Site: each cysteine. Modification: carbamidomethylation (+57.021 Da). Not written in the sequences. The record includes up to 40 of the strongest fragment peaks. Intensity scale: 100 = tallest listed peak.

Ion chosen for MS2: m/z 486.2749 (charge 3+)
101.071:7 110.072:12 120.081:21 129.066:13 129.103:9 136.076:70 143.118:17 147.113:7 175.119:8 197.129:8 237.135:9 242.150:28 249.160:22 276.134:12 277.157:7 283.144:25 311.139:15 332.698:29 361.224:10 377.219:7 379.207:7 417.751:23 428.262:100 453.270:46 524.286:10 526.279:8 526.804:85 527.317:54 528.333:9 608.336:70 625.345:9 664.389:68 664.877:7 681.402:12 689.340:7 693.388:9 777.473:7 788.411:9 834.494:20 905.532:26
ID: AGLYFAGIHVPVGR (prob. 99%)
Chemical formula: C69H105N19O16
Share of listed intensity explained: 82%
Precursor neutral mass: 1455.803 Da
Specificity: one end was not made by the enzyme
Order not shown by the fragments: H9-V10, P11-G13
Assigned peaks:
y1	175.12
y4	428.26
y6	664.39
y6++	332.70
y7	777.47
y8	834.49
y8++	417.75
y9	905.53
y9++	453.27
y10++	526.80
y11++	608.34
y12++	664.88
y13++	693.39
b2	129.07
b3	242.15
a2	101.07
internal VP	197.13
internal HV	237.14
internal LY-CO	249.16
internal FAG	276.13
internal LY	277.16
internal YF-CO	283.14
internal YF	311.14
internal AGIH	379.21
immonium H	110.07
immonium F	120.08
immonium Y	136.08

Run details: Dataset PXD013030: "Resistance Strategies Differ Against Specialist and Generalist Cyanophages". Sample details: organism: Synechococcus; treatment: cyanophage infection. Protease used: trypsin. Mass spectrometer: Q Exactive. Fragmentation method: HCD.